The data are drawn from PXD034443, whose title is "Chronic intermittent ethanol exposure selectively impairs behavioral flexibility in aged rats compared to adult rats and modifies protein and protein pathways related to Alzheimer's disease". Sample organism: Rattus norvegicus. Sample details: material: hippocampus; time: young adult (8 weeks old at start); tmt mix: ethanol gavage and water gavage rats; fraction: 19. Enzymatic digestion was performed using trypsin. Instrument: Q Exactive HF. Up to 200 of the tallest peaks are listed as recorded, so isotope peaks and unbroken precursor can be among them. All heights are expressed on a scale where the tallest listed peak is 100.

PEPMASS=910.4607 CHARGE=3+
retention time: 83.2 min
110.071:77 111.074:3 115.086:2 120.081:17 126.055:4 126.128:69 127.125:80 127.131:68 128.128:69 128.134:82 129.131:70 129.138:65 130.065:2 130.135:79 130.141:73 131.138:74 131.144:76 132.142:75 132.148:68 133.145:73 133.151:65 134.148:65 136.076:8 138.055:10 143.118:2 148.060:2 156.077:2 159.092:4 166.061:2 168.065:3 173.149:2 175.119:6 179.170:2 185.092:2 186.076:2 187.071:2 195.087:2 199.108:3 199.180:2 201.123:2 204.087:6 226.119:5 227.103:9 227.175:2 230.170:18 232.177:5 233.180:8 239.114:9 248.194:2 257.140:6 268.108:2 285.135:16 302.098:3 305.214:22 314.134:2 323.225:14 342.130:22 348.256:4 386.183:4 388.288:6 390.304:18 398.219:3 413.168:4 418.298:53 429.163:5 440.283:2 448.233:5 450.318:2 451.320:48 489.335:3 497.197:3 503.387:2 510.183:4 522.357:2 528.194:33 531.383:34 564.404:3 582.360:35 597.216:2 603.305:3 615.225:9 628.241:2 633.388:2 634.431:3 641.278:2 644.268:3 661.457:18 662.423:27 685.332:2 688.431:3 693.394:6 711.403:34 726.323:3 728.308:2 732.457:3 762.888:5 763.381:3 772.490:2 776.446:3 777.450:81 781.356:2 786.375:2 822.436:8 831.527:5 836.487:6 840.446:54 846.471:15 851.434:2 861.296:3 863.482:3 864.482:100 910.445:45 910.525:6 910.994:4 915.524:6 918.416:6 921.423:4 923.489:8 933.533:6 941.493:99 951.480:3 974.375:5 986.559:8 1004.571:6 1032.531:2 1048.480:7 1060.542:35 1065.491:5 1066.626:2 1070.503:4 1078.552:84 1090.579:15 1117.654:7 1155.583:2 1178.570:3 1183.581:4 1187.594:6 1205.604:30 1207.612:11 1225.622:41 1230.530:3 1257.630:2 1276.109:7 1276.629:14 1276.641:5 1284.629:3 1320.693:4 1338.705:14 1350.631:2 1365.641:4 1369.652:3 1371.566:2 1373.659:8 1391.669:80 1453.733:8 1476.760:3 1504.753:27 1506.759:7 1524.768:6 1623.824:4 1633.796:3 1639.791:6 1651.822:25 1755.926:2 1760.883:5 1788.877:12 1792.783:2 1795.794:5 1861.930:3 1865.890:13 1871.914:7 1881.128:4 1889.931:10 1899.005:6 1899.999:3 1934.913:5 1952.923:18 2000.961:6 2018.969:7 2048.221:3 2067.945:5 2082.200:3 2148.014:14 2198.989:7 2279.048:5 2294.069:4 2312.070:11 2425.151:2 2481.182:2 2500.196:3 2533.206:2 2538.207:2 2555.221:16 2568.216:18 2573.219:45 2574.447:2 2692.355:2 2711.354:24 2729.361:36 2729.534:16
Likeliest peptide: [TMTpro]-ILMDSPEDADIFHTEEMK[TMTpro] (prob. 99%)
Modified residues: a TMTpro tag on the N-terminus and a TMTpro tag on K18; Error: +0.6 ppm; Explained intensity: 82%; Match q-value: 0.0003; Protein match: 5'-AMP-activated protein kinase subunit beta-1 (Prkab1, P80386); Protein's organism: Rattus norvegicus; Residues the ladder does not order: P6-E7
Fragment assignments:
- immonium H, 110.071
- immonium H 13C, 111.074
- immonium F, 120.081
- reporter ion, 126.128
- reporter ion, 127.125
- reporter ion, 127.131
- reporter ion, 128.128
- reporter ion, 128.134
- reporter ion, 129.131
- reporter ion, 129.138
- reporter ion, 130.135
- reporter ion, 130.141
- reporter ion, 131.138
- reporter ion, 131.144
- reporter ion, 132.142
- reporter ion, 132.148
- reporter ion, 133.145
- reporter ion, 133.151
- reporter ion, 134.148
- int SP, 185.092
- int DA, 187.071
- int PE-CO, 199.108
- int PE, 227.103
- int HT, 239.114
- int FH-CO, 257.140
- int FH, 285.135
- int DAD, 302.098
- tag ion, 305.214
- int SPE, 314.134
- int PED, 342.130
- int FHT, 386.183
- a1, 390.304
- int IFH, 398.219
- int PEDA, 413.168
- b1, 418.298
- int DSPE, 429.163
- y1, 451.320
- int HTEE, 497.197
- a2, 503.387
- int PEDAD, 528.194
- b2, 531.383
- y2, 582.360
- a3, 634.431
- int PEDADI, 641.278
- b3, 662.423
- y3-H2O, 693.394
- y3, 711.403
- y10^2, 762.888
- b4, 777.450
- y4-H2O, 822.436
- a5, 836.487
- y4, 840.446
- b5-H2O, 846.471
- b5, 864.482
- y5-H2O, 923.489
- y5, 941.493
- y6-H2O, 1060.542
- y6, 1078.552
- b7, 1090.579
- b8-H2O, 1187.594
- b8, 1205.604
- y7-H2O, 1207.612
- y7, 1225.622
- b9, 1276.641
- y8-H2O, 1320.693
- y8, 1338.705
- b10-H2O, 1373.659
- b10, 1391.669
- y9, 1453.733
- a11, 1476.760
- b11, 1504.753
- y10-H2O, 1506.759
- y10, 1524.768
- a12, 1623.824
- b12-H2O, 1633.796
- y11, 1639.791
- b12, 1651.822
- a13, 1760.883
- b13, 1788.877
- a14, 1861.930
- y13, 1865.890
- b14-H2O, 1871.914
- b14, 1889.931
- y14-H2O, 1934.913
- y14, 1952.923
- b15-H2O, 2000.961
- b15, 2018.969
- y15, 2067.945
- b16, 2148.014
- y16, 2198.989
- b17, 2279.048
- y17-H2O, 2294.069
- y17, 2312.070
- p, 2729.361